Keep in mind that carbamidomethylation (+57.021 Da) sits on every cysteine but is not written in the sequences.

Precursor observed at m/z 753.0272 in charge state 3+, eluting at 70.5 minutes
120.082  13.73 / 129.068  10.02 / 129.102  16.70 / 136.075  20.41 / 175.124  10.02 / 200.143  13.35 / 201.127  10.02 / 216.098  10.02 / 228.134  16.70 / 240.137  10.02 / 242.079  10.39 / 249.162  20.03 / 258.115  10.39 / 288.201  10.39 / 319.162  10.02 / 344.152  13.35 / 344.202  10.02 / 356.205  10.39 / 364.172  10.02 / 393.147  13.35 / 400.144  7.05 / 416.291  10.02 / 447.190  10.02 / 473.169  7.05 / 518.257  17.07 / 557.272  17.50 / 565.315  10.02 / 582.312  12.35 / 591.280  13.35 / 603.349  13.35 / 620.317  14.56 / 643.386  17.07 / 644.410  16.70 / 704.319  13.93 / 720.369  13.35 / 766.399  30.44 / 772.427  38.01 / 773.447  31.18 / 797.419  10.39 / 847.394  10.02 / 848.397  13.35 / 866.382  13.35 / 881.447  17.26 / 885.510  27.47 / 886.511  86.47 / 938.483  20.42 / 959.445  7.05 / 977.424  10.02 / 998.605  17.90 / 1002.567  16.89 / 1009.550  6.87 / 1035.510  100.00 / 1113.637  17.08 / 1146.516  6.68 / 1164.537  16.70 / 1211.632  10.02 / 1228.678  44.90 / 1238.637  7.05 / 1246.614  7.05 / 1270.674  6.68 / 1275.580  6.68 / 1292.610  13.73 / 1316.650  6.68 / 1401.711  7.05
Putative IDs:
* DGSSGVSYIVQEPGDYEVSIR (confidence 90%)
Monoisotopic mass: 2256.0546 Da
Share of listed intensity explained: 26%
Assigned peaks: imm. Y (136.075), b3-H2O (242.079), y2 (288.201), y9(2+) (518.257), y5 (603.349), y6 (766.399), b9 (866.382), y7 (881.447), y9 (1035.510), y10 (1164.537), y11-NH3 (1275.580), y11 (1292.610)

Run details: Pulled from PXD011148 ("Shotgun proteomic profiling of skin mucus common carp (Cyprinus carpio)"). The sample analysed here came from Cyprinus carpio. Conditions of this sample: material: skin mucus; treatment: Ichthyophthirius multifiliis exposure by cohabitation; time: 9 days post-exposure; group: exposed 9 days. The digesting enzyme was trypsin. Tandem mass spectra were obtained on TripleTOF 5600.